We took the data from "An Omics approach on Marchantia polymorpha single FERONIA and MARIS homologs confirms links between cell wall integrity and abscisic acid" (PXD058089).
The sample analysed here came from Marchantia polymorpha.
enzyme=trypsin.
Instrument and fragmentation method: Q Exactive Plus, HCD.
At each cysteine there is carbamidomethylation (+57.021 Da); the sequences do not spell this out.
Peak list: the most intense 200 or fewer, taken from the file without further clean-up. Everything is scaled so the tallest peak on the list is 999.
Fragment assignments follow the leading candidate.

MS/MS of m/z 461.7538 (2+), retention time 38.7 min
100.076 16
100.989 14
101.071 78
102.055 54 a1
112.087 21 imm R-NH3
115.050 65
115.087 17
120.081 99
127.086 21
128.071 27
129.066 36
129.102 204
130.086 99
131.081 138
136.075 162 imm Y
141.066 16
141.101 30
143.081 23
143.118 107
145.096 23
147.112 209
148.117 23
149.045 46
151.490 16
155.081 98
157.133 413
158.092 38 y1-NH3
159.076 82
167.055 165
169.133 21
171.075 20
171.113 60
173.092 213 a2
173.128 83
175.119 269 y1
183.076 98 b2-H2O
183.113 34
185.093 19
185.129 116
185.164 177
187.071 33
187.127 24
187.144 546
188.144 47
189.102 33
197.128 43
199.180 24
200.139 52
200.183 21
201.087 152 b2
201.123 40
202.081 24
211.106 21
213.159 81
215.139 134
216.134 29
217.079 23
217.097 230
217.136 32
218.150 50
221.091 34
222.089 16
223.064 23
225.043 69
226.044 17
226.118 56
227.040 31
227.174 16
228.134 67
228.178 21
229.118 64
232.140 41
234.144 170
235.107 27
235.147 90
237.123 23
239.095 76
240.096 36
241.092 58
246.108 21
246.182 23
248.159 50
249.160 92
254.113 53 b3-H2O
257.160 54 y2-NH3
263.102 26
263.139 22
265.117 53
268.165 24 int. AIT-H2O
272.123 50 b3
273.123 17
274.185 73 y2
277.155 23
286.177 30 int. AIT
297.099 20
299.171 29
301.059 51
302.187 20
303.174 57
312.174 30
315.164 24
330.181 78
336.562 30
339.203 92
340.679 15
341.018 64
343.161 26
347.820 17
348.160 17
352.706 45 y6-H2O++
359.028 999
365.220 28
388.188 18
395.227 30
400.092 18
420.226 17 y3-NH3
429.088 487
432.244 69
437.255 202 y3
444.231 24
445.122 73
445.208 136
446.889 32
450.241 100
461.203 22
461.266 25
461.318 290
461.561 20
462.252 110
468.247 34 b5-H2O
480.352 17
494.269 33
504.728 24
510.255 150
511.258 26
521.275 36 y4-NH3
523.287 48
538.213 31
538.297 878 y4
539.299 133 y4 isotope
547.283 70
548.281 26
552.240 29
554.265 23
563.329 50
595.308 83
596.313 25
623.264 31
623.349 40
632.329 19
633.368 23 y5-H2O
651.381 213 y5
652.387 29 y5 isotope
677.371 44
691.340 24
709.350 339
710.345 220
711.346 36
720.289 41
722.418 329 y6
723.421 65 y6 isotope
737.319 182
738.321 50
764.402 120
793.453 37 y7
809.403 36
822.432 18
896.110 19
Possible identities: {"EAAITYVR": 0.99}
Modifications: none; Elemental formula: C41H67N11O13; Matched intensity: 25%; Bond coverage: 7 of 7; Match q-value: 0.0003; Order not shown by the fragments: none